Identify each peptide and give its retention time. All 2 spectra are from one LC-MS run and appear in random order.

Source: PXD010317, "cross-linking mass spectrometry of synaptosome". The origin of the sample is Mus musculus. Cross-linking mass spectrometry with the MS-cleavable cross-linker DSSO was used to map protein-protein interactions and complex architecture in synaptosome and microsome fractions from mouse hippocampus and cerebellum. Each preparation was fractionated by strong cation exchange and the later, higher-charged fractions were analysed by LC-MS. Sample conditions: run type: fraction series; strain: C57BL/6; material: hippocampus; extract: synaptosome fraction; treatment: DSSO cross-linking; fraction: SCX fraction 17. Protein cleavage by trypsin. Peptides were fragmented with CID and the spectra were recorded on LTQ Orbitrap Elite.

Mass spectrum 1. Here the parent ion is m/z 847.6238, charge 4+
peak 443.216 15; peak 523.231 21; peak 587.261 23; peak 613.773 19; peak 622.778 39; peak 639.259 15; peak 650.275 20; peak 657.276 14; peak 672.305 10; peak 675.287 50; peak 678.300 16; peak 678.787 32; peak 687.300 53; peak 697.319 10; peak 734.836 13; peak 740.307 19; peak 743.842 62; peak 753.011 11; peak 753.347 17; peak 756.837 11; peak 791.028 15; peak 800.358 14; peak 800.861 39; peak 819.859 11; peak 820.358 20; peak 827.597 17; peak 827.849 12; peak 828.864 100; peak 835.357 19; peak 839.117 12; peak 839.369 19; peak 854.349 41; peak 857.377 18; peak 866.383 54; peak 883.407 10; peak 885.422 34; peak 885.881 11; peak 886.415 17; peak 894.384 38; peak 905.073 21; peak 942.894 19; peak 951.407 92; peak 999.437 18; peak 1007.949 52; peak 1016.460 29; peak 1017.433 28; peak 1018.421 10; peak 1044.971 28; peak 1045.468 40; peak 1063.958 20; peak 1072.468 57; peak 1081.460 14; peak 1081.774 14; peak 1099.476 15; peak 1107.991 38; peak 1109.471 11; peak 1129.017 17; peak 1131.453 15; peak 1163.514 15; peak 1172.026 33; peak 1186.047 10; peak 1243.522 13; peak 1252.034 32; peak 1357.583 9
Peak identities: 639.259 y5, 740.307 y6, 854.349 y7, 1131.453 y9, 650.275 y11++, 678.787 y12++, 756.837 y13++, 800.358 y14++, 828.864 y15++, 894.384 y16++, 951.407 y17++, 1007.949 y18++, 672.305 y18+++, 1072.468 y19++, 1107.991 y20++, 1172.026 y21++, 1252.034 y22++, 905.073 y24+++, 675.287 b6, 885.422 b8, 443.216 b8++, 523.231 b9++, 587.261 b10++, 622.778 b11++, 687.300 b12++, 743.842 b13++, 800.861 b14++, 866.383 b15++, 1016.460 b18++, 1044.971 b19++, 1129.017 b21++, 753.011 b21+++, 1186.047 b22++, 791.028 b22+++, 819.859 y15-H2O++, 820.358 y15-NH3++, 942.894 y17-NH3++, 999.437 y18-NH3++, 1063.958 y19-NH3++, 1099.476 y20-NH3++, 1163.514 y21-NH3++, 1243.522 y22-NH3++, 657.276 b6-H2O, 613.773 b11-H2O++, 678.300 b12-H2O++, 734.836 b13-H2O++, 857.377 b15-H2O++, 885.881 b16-H2O++, 753.347 b21+++ isotope, 1045.468 b19++ isotope
Best hit: ERASAC[+57.0215]PLC[+57.0215]QAELNMGSRGPANYNTC[+57.0215]TAC[+57.0215]K, probability 0.99
tR = 87.5 min

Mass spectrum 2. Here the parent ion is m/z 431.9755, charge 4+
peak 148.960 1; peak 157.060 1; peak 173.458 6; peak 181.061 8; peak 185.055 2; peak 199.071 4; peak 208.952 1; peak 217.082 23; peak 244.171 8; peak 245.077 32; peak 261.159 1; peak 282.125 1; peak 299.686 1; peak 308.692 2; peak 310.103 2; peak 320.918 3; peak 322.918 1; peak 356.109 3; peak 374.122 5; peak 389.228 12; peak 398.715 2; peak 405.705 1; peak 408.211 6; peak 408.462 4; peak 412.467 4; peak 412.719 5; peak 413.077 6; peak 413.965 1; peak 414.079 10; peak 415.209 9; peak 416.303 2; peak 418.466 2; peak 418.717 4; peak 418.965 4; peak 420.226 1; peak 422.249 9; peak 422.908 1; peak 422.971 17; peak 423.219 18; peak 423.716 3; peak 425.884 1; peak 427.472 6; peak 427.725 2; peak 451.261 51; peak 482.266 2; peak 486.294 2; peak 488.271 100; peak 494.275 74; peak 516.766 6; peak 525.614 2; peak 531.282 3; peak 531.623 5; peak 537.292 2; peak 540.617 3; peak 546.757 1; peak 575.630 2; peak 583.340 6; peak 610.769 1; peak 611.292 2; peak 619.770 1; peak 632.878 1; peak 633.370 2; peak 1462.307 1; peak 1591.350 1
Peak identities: 416.303 y3, 244.171 y4++, 308.692 y5++, 486.294 y8++, 583.340 y10++, 389.228 y10+++, 632.878 y11++, 422.249 y11+++, 451.261 y12+++, 494.275 y13+++, 537.292 y14+++, 245.077 b2, 374.122 b3, 619.770 b11++, 299.686 y5-H2O++, 356.109 b3-H2O, 610.769 b11-H2O++, 217.082 a2, 427.472 p-H2O++++, 427.725 p-NH3++++, 575.630 p+++
Best hit: DEESVGHLLEEALRK, probability 0.99
tR = 129.8 min